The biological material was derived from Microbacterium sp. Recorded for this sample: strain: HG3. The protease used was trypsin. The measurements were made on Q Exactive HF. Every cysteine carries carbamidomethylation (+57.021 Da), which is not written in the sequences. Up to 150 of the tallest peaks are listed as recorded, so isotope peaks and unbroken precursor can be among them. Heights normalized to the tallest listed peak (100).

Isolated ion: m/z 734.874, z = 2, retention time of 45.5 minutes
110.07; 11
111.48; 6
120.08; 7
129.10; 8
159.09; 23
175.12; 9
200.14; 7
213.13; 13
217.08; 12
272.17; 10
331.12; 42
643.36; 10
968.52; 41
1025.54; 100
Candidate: TDNIGPIDASVNPR (firm, 99%)
Mods: none
Elemental formula: C61H101N19O23
Monoisotopic mass: 1467.7318 Da
Bonds covered: 7 of 13
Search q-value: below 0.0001
Precursor neutral mass: 1467.733 Da
Fragment ions:
y1 175.12
b2 217.08
y2 272.17
b3 331.12
y6 643.36
y9 968.52
y10 1025.54